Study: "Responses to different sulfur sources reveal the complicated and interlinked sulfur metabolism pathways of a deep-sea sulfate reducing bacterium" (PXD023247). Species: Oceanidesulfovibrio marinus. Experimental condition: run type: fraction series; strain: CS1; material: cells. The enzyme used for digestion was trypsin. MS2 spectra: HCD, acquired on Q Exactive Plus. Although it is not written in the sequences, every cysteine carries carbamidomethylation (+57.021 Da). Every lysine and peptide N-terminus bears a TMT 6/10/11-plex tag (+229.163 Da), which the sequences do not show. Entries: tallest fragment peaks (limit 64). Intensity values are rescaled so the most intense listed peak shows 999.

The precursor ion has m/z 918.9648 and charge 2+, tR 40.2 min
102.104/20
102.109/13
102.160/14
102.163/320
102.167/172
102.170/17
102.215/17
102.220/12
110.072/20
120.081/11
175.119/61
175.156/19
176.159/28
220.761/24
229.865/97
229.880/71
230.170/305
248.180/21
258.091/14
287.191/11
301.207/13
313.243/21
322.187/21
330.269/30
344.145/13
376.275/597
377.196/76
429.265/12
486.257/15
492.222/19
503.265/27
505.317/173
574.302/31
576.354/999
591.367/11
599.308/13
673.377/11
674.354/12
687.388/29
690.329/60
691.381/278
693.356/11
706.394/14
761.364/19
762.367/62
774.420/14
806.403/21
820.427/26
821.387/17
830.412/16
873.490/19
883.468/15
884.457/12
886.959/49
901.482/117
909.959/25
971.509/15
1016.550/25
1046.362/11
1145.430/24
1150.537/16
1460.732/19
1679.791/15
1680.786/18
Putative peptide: GSEALSLELSEDAMR, probable
Mods: only the fixed ones
Elemental formula: C73[13C]4H130N19[15N]O29S
Calculated mass: 1835.9138 Da
Residues the ladder does not order: S2-E3, L7-E8, L9-E11, A13-M14
Fragment matches:
102.104/20 <unassigned>
102.109/13 <unassigned>
102.160/14 <unassigned>
102.163/320 <unassigned>
102.167/172 <unassigned>
102.170/17 <unassigned>
102.215/17 <unassigned>
102.220/12 <unassigned>
110.072/20 <unassigned>
120.081/11 <unassigned>
175.119/61 <y1>
175.156/19 <unassigned>
176.159/28 <unassigned>
220.761/24 <unassigned>
229.865/97 <unassigned>
229.880/71 <unassigned>
230.170/305 <cleaved tag>
248.180/21 <unassigned>
258.091/14 <unassigned>
287.191/11 <b1>
301.207/13 <unassigned>
313.243/21 <unassigned>
322.187/21 <unassigned>
330.269/30 <unassigned>
344.145/13 <unassigned>
376.275/597 <unassigned>
377.196/76 <y3>
429.265/12 <unassigned>
486.257/15 <unassigned>
492.222/19 <y4>
503.265/27 <b3>
505.317/173 <unassigned>
574.302/31 <b4>
576.354/999 <unassigned>
591.367/11 <unassigned>
599.308/13 <unassigned>
673.377/11 <unassigned>
674.354/12 <unassigned>
687.388/29 <b5>
690.329/60 <unassigned>
691.381/278 <unassigned>
693.356/11 <unassigned>
706.394/14 <unassigned>
761.364/19 <unassigned>
762.367/62 <unassigned>
774.420/14 <b6>
806.403/21 <unassigned>
820.427/26 <unassigned>
821.387/17 <y7>
830.412/16 <unassigned>
873.490/19 <unassigned>
883.468/15 <unassigned>
884.457/12 <unassigned>
886.959/49 <unassigned>
901.482/117 <unassigned>
909.959/25 <p-H2O++>
971.509/15 <unassigned>
1016.550/25 <b8>
1046.362/11 <unassigned>
1145.430/24 <unassigned>
1150.537/16 <y10>
1460.732/19 <b12>
1679.791/15 <unassigned>
1680.786/18 <unassigned>